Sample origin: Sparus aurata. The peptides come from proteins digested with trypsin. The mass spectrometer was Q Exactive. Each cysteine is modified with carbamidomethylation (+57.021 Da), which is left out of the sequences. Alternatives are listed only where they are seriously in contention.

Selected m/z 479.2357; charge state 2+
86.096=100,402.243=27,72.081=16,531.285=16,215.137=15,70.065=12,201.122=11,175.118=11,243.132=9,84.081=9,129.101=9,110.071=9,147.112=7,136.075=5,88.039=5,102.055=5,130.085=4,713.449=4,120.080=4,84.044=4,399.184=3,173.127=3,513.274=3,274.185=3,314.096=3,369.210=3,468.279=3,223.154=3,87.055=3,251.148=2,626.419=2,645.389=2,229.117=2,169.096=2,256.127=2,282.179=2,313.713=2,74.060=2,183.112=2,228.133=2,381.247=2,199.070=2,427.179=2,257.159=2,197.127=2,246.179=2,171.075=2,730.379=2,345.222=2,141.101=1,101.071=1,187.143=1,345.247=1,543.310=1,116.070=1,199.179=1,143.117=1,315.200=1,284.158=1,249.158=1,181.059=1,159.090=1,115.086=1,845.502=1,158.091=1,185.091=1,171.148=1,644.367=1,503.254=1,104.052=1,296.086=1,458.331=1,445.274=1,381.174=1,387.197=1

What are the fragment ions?
175.118 = y1 +R, 274.185 = y2 +V, 345.222 = y3 +A, 402.243 = y4 +G, 531.285 = y5 +E, 644.367 = y6 +L, 199.070 = b2 +[Gln->pyro-Glu]-QS, 314.096 = b3 +D, 427.179 = b4 +L, 158.091 = y1-NH3, 257.159 = y2-NH3, 513.274 = y5-H2O, 181.059 = b2-H2O, 296.086 = b3-H2O, 84.044 = a1, 171.075 = a2, 399.184 = a4, 201.122 = DL-CO internal, 228.133 = GAV internal, 229.117 = DL internal, 72.081 = immonium V, 86.096 = immonium L/I, 88.039 = immonium D, 101.071 = immonium Q, 102.055 = immonium E

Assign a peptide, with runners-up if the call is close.
[Gln->pyro-Glu]-QSDLEGAVR
P(correct): 0.99
Likely co-fragmented peptide: LESPALVVK/2 at m/z 478.29, with 147.112 = y1, 243.132 = b2, 246.179 = y2, 345.247 = y3, 458.331 = y4, 626.419 = y6, 713.449 = y7